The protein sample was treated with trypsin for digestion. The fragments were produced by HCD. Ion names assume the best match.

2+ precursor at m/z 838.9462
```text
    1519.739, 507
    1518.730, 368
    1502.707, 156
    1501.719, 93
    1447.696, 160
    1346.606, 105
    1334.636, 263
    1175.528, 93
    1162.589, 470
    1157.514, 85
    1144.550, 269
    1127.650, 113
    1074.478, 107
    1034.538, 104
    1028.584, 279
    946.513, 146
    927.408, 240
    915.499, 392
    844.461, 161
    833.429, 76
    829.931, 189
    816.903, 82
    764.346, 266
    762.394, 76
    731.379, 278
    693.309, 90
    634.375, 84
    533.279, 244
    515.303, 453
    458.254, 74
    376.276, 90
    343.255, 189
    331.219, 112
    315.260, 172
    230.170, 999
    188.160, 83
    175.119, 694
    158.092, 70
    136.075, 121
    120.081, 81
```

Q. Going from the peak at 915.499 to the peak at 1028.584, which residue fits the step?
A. The gap is 113.085, which matches leucine or isoleucine (L/I), residue mass 113.084.

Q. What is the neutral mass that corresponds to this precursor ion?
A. By the relation M = (m/z − 1.00728) × 2, M is 1675.878 Da.

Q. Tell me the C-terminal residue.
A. The residue is arginine (R).

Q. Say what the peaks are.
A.
whole tag: 230.170
y1+: 175.119
y10+: 1162.589
b3+: 515.303
b7+: 915.499
b8+: 1028.584
b5+: 731.379
y12+: 1334.636
b1+: 343.255
a1+: 315.260
b6+: 844.461
y8+: 946.513
b9+: 1127.650
y7+: 833.429
y6+: 762.394
y1-NH3+: 158.092

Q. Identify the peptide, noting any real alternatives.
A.
- [TMT6plex]-LGDSELALVC[Carbamidomethyl]SQR (firm, 99%)

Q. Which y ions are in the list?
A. y1, y6, y7, y8, y10 and y12.